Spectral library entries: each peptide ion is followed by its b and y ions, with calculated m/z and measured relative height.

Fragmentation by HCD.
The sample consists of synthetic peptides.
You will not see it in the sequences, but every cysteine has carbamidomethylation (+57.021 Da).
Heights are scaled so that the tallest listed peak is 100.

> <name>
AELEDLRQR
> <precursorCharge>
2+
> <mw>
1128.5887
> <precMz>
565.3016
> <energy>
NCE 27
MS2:
175.119 : 26 (y1)
201.087 : 21 (b2)
286.685 : 79 (y4 2+)
303.178 : 12 (y2)
314.171 : 10 (b3)
344.198 : 13 (y5 2+)
465.262 : 100 (y7 2+)
529.783 : 8 (y8 2+)
558.241 : 12 (b5)
572.363 : 21 (y4)
687.390 : 6 (y5)
827.426 : 12 (b7)
955.484 : 13 (b8)
END

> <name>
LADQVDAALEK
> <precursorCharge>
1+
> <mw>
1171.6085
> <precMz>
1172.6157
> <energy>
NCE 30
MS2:
147.113 : 8 (y1)
185.128 : 18 (b2)
276.155 : 28 (y2)
300.155 : 21 (b3)
389.239 : 22 (y3)
428.214 : 44 (b4)
460.277 : 62 (y4)
527.282 : 26 (b5)
531.314 : 100 (y5)
642.309 : 49 (b6)
646.341 : 67 (y6)
713.346 : 63 (b7)
745.409 : 26 (y7)
784.384 : 97 (b8)
873.468 : 26 (y8)
988.495 : 12 (y9)
END

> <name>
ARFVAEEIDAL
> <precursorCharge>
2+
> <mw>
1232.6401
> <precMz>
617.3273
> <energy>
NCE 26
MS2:
132.102 : 35 (y1)
203.139 : 51 (y2)
228.146 : 5 (b2)
318.166 : 15 (y3)
337.685 : 3 (b6 2+)
375.214 : 2 (b3)
402.206 : 27 (b7 2+)
431.250 : 4 (y4)
458.748 : 18 (b8 2+)
474.282 : 26 (b4)
516.261 : 50 (b9 2+)
545.319 : 25 (b5)
551.780 : 9 (b10 2+)
560.293 : 2 (y5)
674.362 : 37 (b6)
803.405 : 100 (b7)
916.489 : 47 (b8)
1031.516 : 83 (b9)
1102.553 : 37 (b10)
END

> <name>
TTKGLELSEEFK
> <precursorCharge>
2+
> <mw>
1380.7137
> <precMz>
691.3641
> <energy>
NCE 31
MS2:
147.113 : 53 (y1)
203.103 : 19 (b2)
294.181 : 46 (y2)
331.198 : 9 (b3)
388.219 : 11 (b4)
423.224 : 15 (y3)
501.303 : 7 (b5)
552.266 : 9 (y4)
590.316 : 100 (y10 2+)
630.346 : 10 (b6)
639.298 : 29 (y5)
640.840 : 19 (y11 2+)
743.430 : 8 (b7)
752.383 : 24 (y6)
830.462 : 5 (b8)
881.425 : 31 (y7)
959.504 : 7 (b9)
994.509 : 14 (y8)
1051.531 : 91 (y9)
1088.547 : 15 (b10)
1179.626 : 26 (y10)
1235.615 : 12 (b11)
END

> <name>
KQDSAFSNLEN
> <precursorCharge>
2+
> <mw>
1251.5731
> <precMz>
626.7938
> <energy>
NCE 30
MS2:
133.061 : 91 (y1)
262.103 : 26 (y2)
372.188 : 9 (b3)
439.704 : 9 (b8 2+)
496.246 : 26 (b9 2+)
530.257 : 34 (b5)
677.325 : 41 (b6)
764.357 : 11 (b7)
878.400 : 100 (b8)
991.484 : 60 (b9)
1120.527 : 48 (b10)
END